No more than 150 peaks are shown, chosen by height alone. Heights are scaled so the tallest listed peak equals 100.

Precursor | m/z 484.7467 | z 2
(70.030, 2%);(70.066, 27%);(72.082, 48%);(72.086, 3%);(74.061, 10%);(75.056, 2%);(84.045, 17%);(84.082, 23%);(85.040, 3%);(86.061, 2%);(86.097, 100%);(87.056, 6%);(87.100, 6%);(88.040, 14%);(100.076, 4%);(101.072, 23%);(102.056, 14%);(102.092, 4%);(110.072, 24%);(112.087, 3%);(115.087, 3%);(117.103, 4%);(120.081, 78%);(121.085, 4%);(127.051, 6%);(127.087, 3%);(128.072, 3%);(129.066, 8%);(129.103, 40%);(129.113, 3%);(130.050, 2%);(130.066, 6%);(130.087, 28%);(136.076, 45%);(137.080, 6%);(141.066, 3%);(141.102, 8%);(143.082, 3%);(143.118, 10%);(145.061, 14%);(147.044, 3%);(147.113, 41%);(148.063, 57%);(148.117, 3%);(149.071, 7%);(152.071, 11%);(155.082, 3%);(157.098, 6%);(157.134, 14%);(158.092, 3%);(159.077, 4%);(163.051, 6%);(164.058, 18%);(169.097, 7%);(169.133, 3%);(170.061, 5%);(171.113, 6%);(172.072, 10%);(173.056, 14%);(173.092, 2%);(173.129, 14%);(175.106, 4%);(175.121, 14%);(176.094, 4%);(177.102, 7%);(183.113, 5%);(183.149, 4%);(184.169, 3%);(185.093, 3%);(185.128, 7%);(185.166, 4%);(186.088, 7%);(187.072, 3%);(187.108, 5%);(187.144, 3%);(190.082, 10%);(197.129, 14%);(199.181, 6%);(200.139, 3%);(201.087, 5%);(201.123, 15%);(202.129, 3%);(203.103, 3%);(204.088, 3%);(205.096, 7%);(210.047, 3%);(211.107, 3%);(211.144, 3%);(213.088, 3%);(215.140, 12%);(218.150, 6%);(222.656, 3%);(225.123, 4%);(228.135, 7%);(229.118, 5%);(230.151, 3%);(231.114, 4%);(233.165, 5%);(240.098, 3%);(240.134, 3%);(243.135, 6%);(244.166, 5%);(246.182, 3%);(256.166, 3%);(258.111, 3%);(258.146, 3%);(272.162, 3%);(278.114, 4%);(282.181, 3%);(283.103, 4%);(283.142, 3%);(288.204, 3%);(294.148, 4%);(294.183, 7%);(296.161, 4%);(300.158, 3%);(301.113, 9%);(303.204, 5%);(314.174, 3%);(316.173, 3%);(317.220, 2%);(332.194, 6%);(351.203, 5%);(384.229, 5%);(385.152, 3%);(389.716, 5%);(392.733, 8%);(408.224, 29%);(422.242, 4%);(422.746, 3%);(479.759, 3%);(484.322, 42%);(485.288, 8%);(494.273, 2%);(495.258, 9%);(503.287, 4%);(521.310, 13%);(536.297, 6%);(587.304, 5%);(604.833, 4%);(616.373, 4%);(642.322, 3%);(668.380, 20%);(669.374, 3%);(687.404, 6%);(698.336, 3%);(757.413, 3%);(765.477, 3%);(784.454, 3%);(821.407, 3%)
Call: DGQFLGGFK (0.99)
PTMs: none
Chemical formula: C45H65N11O13
Theoretical neutral mass: 967.4763 Da
Explained intensity: 37%
Cleavages seen: 7 of 8
Taxon: Caenorhabditis elegans
Precursor neutral mass: 967.479 Da
Peak labels:
y1 147.113
y2 294.183
y3 351.203
y4 408.224
y5 521.310
y6 668.380
b2 173.056
b3 301.113
y1-H2O 129.103
y1-NH3 130.087
b3-H2O 283.103
a1 88.040
a2 145.061
internal LGG 228.135
Imm-Q-NH3 84.045
Imm-K-NH3 84.082
Imm-L/I 86.097
Imm-Q 101.072
Imm-F 120.081
Imm-L/I isotope 87.100
Imm-F isotope 121.085
y1 isotope 148.117

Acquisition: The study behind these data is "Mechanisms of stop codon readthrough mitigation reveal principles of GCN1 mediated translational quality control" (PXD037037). The study covers Caenorhabditis elegans and Homo sapiens. The study examines how metazoan cells clear proteins made by stop codon readthrough into the 3′UTR, involving the BAG6 chaperone complex and the ribosome collision sensor GCN1. Proteomics covers affinity pull-downs (GFP-Trap interactome and mRNA pull-down of a YFP reporter) from C. elegans and samples from human HEK293 cells. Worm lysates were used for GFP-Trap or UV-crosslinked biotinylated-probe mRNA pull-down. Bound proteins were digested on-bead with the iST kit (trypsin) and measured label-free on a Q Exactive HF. Cleavage enzyme: trypsin. These are HCD spectra acquired on Q Exactive HF.